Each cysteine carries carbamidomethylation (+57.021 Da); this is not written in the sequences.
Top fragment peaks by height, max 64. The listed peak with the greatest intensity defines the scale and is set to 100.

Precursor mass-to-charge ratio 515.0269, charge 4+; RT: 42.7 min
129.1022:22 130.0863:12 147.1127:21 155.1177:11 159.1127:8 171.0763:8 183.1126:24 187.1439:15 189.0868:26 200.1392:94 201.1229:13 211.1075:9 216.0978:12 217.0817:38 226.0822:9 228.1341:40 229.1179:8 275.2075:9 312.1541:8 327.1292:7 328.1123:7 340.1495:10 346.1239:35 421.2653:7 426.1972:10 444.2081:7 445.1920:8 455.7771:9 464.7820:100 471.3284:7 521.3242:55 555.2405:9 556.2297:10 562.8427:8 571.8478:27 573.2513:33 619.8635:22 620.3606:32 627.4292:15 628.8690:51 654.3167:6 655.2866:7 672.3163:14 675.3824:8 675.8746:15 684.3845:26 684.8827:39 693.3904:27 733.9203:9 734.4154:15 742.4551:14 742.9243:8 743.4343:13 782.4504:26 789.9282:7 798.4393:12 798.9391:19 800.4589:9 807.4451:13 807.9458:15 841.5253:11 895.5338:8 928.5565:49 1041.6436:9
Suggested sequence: NLSEEVENTISVDRPVKK
Chance of being right: 0.99
Formula: C87H149N25O32
Theoretical neutral mass: 2056.0800 Da
Error: -0.8 ppm
Intensity explained: 86%
Cleavages seen: 14 of 17
Organism: Homo sapiens
Measured neutral mass: 2056.078 Da
Order not fixed by the main ion series: N1-L2, S3-E4, P15-V16
Assignments: y1 147.1127; y2 275.2075; y4 471.3284; y5 627.4292; y6 742.4551; y7 841.5253; y7(2+) 421.2653; y8 928.5565; y8(2+) 464.7820; y9 1041.6436; y9(2+) 521.3242; y10(2+) 571.8478; y11(2+) 628.8690; y12(2+) 693.3904; y13(2+) 742.9243; y14(2+) 807.4451; b2 228.1341; b4 444.2081; b5 573.2513; b6 672.3163; y1-H2O 129.1022; y1-NH3 130.0863; y8-H2O(2+) 455.7771; y10-H2O(2+) 562.8427; y11-H2O(2+) 619.8635; y11-NH3(2+) 620.3606; y12-H2O(2+) 684.3845; y12-NH3(2+) 684.8827; y13-H2O(2+) 733.9203; y13-NH3(2+) 734.4154; y14-H2O(2+) 798.4393; y14-NH3(2+) 798.9391; b2-NH3 211.1075; b4-H2O 426.1972; b5-H2O 555.2405; b5-NH3 556.2297; b6-NH3 655.2866; a2 200.1392; internal LS-H2O 183.1126; internal SE-CO 189.0868; internal LS 201.1229; internal NT 216.0978; internal SE 217.0817; internal EV 229.1179; internal SEE-H2O 328.1123; internal SEE 346.1239; internal SEEV 445.1920; y14(2+)+i 807.9458

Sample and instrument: Derived from Homo sapiens. Proteins were cut into peptides with trypsin. Fragmentation | HCD.